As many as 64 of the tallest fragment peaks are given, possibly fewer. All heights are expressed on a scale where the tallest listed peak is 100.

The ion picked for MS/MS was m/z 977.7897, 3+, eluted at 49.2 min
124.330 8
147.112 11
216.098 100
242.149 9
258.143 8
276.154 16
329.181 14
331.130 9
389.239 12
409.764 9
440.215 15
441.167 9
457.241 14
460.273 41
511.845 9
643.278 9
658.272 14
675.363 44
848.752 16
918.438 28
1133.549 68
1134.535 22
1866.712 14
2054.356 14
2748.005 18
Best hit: SQLQLEGQEQSQDQAQSQDQSQALEK
ID confidence: 0.90
Modifications: none
Matched intensity: 72%
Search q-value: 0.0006
From protein: GH11711p (CG17093, Q9VKT1)
Protein positions: 308-333
Peak assignments:
147.112  y1
216.098  b2
242.149  internal-QL
258.143  y2-H2O
276.154  y2
329.181  b3
389.239  y3
440.215  b4-NH3
457.241  b4
460.273  y4
675.363  y6
918.438  y8
1133.549  y10

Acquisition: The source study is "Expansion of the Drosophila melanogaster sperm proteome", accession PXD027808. This sample is of Drosophila melanogaster origin. Sample conditions: strain: w1118; material: sperm from seminal vesicles; time: 7 days old; medium: cornmeal medium. Protease used: trypsin. What were the spectra measured on? Q Exactive.